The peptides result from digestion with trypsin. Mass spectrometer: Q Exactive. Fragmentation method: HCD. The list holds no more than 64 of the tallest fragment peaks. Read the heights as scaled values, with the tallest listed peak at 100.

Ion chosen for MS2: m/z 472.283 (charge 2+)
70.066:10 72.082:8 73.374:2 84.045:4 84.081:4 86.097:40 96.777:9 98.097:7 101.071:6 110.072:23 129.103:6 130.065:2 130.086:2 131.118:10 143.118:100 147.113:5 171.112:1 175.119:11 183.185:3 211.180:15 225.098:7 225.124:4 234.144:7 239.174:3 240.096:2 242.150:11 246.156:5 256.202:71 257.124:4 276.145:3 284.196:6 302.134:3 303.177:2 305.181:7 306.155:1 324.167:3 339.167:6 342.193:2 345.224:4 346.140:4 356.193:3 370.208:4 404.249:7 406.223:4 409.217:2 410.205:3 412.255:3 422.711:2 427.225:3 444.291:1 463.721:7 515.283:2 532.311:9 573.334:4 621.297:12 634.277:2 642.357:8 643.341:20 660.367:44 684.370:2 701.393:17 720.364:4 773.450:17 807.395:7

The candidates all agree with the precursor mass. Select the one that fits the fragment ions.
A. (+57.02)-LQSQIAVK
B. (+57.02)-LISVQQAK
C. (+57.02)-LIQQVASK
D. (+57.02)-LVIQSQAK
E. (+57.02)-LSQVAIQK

The answer is C.

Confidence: high
Ions assigned: 72.082 is imm(V) | 84.045 is imm(Q-NH3) | 84.081 is imm(K-NH3) | 86.097 is imm(L/I) | 101.071 is imm(Q) | 129.103 is y1-H2O | 130.086 is y1-NH3 | 143.118 is a1 | 147.113 is y1 | 171.112 is b1 | 234.144 is y2 | 242.150 is internal IQ | 256.202 is a2 | 257.124 is internal QQ | 284.196 is b2 | 305.181 is y3 | 356.193 is internal QQV | 370.208 is internal IQQ | 404.249 is y4 | 412.255 is b3 | 515.283 is y5-NH3 | 532.311 is y5 | 642.357 is y6-H2O | 643.341 is y6-NH3 | 660.367 is y6 | 773.450 is y7